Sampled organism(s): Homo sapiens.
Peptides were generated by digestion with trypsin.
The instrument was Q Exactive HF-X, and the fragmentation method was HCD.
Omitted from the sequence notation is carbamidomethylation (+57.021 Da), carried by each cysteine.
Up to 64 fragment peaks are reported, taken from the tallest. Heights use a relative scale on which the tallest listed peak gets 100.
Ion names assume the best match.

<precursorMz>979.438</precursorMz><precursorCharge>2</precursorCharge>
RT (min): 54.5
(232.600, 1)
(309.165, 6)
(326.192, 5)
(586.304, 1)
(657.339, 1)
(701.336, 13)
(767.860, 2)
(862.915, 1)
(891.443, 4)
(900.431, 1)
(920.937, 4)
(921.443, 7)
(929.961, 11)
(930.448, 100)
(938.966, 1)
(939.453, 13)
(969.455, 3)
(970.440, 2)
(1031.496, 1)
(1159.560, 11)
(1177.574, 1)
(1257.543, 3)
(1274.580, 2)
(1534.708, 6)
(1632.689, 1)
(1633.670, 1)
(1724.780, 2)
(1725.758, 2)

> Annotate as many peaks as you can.
prec-H3PO4^2 at 930.448; b5 at 701.336; y11-H3PO4 at 1159.560; y14-H3PO4 at 1534.708; b2-NH3 at 309.165; b2 at 326.192; y7 at 891.443; b9-H3PO4 at 969.455; y11 at 1257.543; prec-H2O^2 at 970.440; b12-H3PO4 at 1274.580; y14-H3PO4^2 at 767.860; y5 at 657.339; b8 at 900.431; b4 at 586.304; y9-H3PO4 at 1031.496; y14 at 1632.689

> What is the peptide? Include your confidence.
{"YR[Label:13C(6)]PYDGAAS[Phospho]AYAQNYR[Label:13C(6)]": "firm"}

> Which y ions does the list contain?
y5, y7, y11 and y14.